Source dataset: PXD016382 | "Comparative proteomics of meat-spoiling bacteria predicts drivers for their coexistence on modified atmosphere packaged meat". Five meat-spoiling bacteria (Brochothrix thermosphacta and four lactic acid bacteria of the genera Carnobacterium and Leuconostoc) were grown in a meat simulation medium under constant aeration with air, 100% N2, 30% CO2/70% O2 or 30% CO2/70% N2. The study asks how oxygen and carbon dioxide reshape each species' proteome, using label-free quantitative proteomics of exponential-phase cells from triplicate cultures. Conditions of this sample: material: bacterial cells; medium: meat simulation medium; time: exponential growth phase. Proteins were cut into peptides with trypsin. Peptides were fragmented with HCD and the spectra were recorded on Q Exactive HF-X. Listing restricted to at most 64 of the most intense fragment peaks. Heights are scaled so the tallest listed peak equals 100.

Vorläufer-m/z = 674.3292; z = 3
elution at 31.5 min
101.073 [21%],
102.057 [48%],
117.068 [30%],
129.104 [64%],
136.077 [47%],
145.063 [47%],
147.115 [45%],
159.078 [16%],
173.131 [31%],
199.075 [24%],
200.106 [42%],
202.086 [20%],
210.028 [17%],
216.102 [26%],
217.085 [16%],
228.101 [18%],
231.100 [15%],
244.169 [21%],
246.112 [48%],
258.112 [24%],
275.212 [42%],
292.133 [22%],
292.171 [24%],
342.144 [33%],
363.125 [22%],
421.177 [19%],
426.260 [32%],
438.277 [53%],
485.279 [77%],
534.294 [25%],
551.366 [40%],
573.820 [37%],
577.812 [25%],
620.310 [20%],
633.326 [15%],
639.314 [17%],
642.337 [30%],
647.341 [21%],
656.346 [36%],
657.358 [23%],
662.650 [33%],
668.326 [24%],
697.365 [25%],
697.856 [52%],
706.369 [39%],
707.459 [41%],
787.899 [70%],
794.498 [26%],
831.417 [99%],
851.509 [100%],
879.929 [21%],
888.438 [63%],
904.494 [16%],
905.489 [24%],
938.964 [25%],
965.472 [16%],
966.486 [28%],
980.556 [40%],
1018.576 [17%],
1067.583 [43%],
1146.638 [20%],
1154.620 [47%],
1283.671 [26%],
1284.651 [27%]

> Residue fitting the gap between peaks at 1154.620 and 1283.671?
The spacing comes out at 129.051. That corresponds to glutamate (E), residue mass 129.043.

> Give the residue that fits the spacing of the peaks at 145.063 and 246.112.
Between the peaks lies a gap of 101.049, matching threonine (T), for which the residue mass is 101.048.

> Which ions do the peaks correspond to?
101.073 immonium Q; 102.057 immonium E; 117.068 a2; 129.104 y1-H2O; 136.077 immonium Y; 145.063 b2; 147.115 y1; 159.078 int GT; 199.075 int ES-H2O; 202.086 int NS; 216.102 int TN; 217.085 int ES; 228.101 b3-H2O; 246.112 b3; 258.112 int QE; 275.212 y2; 292.133 int YQ; 292.171 int YK; 342.144 b4-H2O; 421.177 int YQE; 426.260 y8++; 438.277 y3; 534.294 y10++; 551.366 y4; 577.812 y11++; 633.326 y12-H2O++; 642.337 y12++; 668.326 p-H2O+++; 697.365 y13-H2O++; 697.856 y13-NH3++; 706.369 y13++; 707.459 y6; 787.899 y14++; 831.417 y15++; 851.509 y8; 879.929 y16-NH3++; 888.438 y16++; 938.964 y17++; 980.556 y9; 1067.583 y10; 1154.620 y11; 1283.671 y12

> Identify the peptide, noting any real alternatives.
SGTNSYQESSEGSGVIYKK
Posterior probability: 99%

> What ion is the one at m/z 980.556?
m/z 980.556 is due to y9, that is, the last 9 residues (EGSGVIYKK), charge 1+.